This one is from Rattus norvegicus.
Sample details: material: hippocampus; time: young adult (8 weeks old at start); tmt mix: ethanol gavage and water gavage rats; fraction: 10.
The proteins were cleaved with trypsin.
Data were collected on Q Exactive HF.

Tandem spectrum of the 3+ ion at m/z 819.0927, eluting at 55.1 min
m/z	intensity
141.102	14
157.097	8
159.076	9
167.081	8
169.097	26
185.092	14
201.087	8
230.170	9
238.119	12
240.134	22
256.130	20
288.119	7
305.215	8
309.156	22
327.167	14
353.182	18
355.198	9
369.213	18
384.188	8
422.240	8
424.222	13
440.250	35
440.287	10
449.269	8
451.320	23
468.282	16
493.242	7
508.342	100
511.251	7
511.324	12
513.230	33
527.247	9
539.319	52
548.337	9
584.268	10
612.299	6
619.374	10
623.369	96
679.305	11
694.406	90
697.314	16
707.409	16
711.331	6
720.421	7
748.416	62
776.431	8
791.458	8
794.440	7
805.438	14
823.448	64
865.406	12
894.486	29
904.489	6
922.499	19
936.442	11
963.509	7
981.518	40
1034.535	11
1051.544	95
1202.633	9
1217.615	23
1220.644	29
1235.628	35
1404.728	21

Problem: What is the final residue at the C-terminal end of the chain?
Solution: K = lysine.

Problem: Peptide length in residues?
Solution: 23 amino acid residues.

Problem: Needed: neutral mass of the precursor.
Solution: The value is 2454.256 Da, the product of (m/z − 1.00728) and 3.

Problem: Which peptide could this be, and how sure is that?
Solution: VPSALAPASQEPSPAASAEADGK[+304.2071], almost certain, 98%

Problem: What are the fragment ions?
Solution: {"y1": 451.320, "y2": 508.342, "y3": 623.369, "y4": 694.406, "y5": 823.448, "y6": 894.486, "y7": 981.518, "y10": 1220.644, "y12": 1404.728, "b4": 355.198, "b5": 468.282, "b6": 539.319, "b8": 707.409, "b9": 794.440, "b10": 922.499, "b11": 1051.544, "b13": 1235.628, "y5-H2O": 805.438, "y7-H2O": 963.509, "y10-H2O": 1202.633, "b9-H2O": 776.431, "b10-H2O": 904.489, "b13-H2O": 1217.615, "a5": 440.287, "a6": 511.324, "int. AP-CO": 141.102, "int. PS-CO": 157.097, "int. SA": 159.076, "int. PS-H2O": 167.081, "int. AP": 169.097, "int. PS": 185.092, "int. AE": 201.087, "int. PSA-H2O": 238.119, "int. APA": 240.134, "int. PSA": 256.130, "int. SAE": 288.119, "int. APAS": 327.167, "int. PSPA": 353.182, "int. PSAL": 369.213, "int. PASQ": 384.188, "int. PSPAA": 424.222, "int. PSALA": 440.250, "int. PSPAAS": 511.251, "int. PASQE": 513.230, "int. PAASAE": 527.247, "intact tag": 305.215}

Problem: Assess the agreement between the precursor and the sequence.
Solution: Calculation gives m/z 819.0927, hence an error of 0.0 ppm.

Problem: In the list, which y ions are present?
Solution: y1, y2, y3, y4, y5, y6, y7, y10 and y12.